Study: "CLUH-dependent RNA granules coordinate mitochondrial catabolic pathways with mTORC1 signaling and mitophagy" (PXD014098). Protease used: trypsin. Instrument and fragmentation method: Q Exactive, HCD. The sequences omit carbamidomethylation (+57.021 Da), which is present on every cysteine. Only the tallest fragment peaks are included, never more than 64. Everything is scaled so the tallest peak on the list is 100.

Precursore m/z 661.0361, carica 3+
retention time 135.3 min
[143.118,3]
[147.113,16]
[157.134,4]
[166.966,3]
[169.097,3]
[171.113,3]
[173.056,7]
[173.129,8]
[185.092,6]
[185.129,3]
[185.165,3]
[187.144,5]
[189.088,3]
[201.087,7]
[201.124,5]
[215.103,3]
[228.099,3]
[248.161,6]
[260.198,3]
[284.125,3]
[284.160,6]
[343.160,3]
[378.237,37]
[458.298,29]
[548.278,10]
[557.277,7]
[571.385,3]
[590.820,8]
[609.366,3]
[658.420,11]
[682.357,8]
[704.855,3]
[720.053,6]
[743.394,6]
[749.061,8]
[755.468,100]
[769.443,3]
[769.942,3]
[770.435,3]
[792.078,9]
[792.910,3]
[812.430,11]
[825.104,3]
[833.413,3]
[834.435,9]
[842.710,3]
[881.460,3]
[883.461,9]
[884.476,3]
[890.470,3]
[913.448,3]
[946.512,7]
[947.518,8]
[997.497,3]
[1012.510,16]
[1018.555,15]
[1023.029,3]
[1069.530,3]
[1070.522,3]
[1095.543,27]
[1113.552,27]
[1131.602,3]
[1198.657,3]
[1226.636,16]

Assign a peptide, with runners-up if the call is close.
VDQIRAEAETLPSLPITK
Match probability: 99%

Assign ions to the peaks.
147.113 (y1), 173.129 (int. SL-CO), 185.092 (int. PS), 201.087 (int. AE), 201.124 (int. SL), 215.103 (b2), 248.161 (y2), 343.160 (b3), 378.237 (y7²⁺), 458.298 (y4), 548.278 (b10-H2O²⁺), 557.277 (b10²⁺), 571.385 (y5), 609.366 (int. PSLPIT), 658.420 (y6), 755.468 (y7), 812.430 (b7), 883.461 (b8), 1012.510 (b9), 1095.543 (b10-H2O), 1113.552 (b10), 1226.636 (b11)

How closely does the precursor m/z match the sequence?
Taking 661.0370 as the calculated m/z, the error equals -1.4 ppm.

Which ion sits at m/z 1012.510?
Identity of m/z 1012.510: b9 - the first 9 residues (VDQIRAEAE), charge 1+.

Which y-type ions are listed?
y1, y2, y4, y5, y6 and y7.